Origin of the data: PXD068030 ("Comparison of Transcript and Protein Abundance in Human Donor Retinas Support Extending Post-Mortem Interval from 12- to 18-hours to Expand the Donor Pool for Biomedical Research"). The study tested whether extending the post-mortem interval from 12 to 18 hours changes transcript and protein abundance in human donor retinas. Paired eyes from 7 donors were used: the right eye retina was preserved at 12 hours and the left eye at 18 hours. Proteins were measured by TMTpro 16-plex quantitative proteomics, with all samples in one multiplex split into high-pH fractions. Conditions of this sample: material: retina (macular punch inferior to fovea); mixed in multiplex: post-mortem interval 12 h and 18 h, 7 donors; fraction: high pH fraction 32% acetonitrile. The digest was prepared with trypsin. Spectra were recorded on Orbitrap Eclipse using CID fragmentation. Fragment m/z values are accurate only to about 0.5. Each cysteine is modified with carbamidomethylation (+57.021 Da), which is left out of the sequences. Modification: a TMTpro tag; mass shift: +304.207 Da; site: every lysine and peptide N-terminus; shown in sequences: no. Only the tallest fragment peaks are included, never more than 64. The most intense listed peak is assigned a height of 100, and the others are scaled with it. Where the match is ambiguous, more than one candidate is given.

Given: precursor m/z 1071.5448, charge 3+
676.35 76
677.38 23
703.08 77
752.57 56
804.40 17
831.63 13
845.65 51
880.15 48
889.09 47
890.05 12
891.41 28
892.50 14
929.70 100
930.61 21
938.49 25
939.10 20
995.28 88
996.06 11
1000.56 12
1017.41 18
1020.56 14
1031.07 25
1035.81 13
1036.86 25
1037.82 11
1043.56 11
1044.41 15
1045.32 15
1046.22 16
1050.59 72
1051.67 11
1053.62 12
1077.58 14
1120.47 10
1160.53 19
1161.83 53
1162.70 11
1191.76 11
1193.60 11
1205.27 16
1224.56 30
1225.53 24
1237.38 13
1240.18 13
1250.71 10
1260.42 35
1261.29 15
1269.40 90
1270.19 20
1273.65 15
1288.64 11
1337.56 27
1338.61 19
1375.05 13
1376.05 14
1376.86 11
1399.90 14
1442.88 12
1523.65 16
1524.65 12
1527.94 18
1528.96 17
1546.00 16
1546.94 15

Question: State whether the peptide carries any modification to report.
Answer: Yes. Modification(s): oxidation on M12.

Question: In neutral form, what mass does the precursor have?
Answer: 3211.613 Da, calculated as (m/z − 1.00728) × 3.

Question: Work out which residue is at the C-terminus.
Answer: Arginine, i.e. R.

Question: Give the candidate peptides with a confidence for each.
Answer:
1) EKEFFDVWSVLM(+15.99)GESQPYSGPR [0.99]

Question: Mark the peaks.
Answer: 676.35 y6, 677.38 y6 iso1, 703.08 b6++, 752.57 b7++, 804.40 y7, 845.65 b8++, 889.09 b9++, 891.41 y8, 892.50 y8 iso1, 938.49 b10++, 995.28 b11++, 1020.56 y9, 1077.58 y10, 1161.83 b14++, 1205.27 b15++, 1224.56 y11, 1225.53 y11 iso1, 1269.40 b16++, 1337.56 y12, 1338.61 y12 iso1, 1442.88 b19++, 1523.65 y14, 1524.65 y14 iso1

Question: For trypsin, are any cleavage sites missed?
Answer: The count is 1, after K2.

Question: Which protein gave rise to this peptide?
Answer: Rod cGMP-specific 3',5'-cyclic phosphodiesterase subunit beta (PDE6B, P35913), residues 283 to 304.